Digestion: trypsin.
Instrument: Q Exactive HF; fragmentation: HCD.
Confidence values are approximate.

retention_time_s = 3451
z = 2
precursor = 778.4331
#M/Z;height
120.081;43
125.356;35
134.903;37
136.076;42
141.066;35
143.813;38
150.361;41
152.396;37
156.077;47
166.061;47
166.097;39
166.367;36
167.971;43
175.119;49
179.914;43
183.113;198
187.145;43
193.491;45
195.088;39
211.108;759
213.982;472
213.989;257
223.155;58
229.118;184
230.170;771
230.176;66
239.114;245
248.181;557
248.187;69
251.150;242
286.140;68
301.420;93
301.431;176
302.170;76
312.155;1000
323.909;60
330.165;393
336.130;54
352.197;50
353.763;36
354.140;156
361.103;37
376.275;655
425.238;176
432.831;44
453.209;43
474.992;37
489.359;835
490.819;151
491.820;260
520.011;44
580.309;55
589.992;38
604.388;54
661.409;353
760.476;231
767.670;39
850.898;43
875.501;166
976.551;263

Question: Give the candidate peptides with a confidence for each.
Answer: (+42.01)-SVTLHTDVGDIK(+229.16) (very high, 99%)

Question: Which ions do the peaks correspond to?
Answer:
376.275	y1+
489.359	y2+
604.388	y3+
661.409	y4+
760.476	y5+
875.501	y6+
976.551	y7+
229.118	b2+
330.165	b3+
580.309	b5+
211.108	b2-H2O+
312.155	b3-H2O+
425.238	b4-H2O+
302.170	a3+
223.155	internal LH-CO
239.114	internal HT
251.150	internal LH
286.140	internal GDI
336.130	internal HTD-H2O
352.197	internal TLH
354.140	internal HTD
453.209	internal HTDV
230.170	whole tag

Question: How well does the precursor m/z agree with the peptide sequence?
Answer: Taking 778.4301 as the calculated m/z, the error equals +3.9 ppm.